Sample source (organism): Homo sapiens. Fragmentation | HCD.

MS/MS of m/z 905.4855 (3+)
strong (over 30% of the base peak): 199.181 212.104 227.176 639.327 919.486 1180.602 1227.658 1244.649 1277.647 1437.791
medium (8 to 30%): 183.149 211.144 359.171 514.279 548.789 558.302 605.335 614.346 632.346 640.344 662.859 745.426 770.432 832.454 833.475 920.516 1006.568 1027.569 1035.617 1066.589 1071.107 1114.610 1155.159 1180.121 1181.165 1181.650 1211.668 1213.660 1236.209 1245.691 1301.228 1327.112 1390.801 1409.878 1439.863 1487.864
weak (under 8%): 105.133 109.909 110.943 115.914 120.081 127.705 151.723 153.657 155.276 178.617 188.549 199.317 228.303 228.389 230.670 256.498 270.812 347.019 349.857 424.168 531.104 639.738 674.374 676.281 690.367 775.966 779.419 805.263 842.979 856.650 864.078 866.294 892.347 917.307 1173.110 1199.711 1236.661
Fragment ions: 632.346 [y5]; 745.426 [y6 +L]; 832.454 [y7 +S]; 919.486 [y8 +S]; 1180.602 [y10 +NF]; 1277.647 [y11 +P]; 639.327 [y11^2]; 1180.121 [y21^2]; 1244.649 [y22^2 +E]; 227.176 [b2 +LL]; 514.279 [b9^2]; 1227.658 [b11 +SL]; 662.859 [b12^2 +P]; 1437.791 [b13 +L]; 548.789 [b10-H2O^2]; 605.335 [b11-H2O^2]; 199.181 [a2]; 183.149 [int LP-CO]; 211.144 [int LP]; 212.104 [int PN]; 359.171 [int PNF]; 120.081 [Imm-F]
Peptide candidates: {"LLEGEESRISLPLPNFSSLNLRET": 0.90}
Modified residues: none
Molecular formula: C119H196N32O40
Theoretical neutral mass: 2713.4287 Da
Error: +2.2 ppm
Bonds covered: 11 of 23
Species: Homo sapiens
Measured neutral mass: 2713.435 Da
Residues the ladder does not order: G4-I9, S10-L11, N15-F16, N20-T24